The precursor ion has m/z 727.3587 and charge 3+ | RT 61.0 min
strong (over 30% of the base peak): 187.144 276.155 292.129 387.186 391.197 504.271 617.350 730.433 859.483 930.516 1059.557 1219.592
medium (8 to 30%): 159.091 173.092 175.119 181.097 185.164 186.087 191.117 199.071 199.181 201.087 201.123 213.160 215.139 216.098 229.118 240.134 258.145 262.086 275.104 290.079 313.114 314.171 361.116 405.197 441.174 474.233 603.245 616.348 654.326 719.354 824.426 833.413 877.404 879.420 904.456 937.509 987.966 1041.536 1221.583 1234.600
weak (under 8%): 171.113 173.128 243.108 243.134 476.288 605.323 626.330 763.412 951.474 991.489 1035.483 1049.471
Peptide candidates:
* YQVITNGGQC(cam)EAELIVEEK	99%
Modifications: carbamidomethylation on C10 | Formula: C93H150N24O34S | Calculated mass: 2179.0467 Da | Organism: Mus musculus | Precursor neutral mass: 2179.054 Da | Residues whose order the peaks leave open: Y1-Q2, I4-T5, N6-G8, E18-K19
Marked peaks: 173.092 [internal-EA-CO]; 185.164 [internal-VI-CO]; 186.087 [internal-GQ]; 187.144 [internal-IT-CO]; 201.087 [internal-EA]; 201.123 [internal-VE-CO]; 213.160 [internal-VI]; 215.139 [internal-IT]; 216.098 [internal-TN]; 229.118 [internal-VE]; 243.108 [internal-GGQ]; 243.134 [internal-EL]; 258.145 [y2-H2O]; 262.086 [internal-C(cam)E-CO]; 275.104 [b2-NH3]; 276.155 [y2]; 290.079 [internal-C(cam)E]; 292.129 [b2]; 314.171 [internal-AEL]; 361.116 [internal-C(cam)EA]; 387.186 [y3-H2O]; 391.197 [b3]; 405.197 [y3]; 504.271 [y4]; 605.323 [b5]; 617.350 [y5]; 730.433 [y6]; 833.413 [b8]; 859.483 [y7]; 930.516 [y8]; 1041.536 [y9-H2O]; 1059.557 [y9]; 1219.592 [y10]

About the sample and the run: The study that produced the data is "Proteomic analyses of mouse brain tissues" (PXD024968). In terms of species, the sample is from Mus musculus. Enzymatic digestion was performed using trypsin. Instrument = Q Exactive HF; fragmentation = HCD.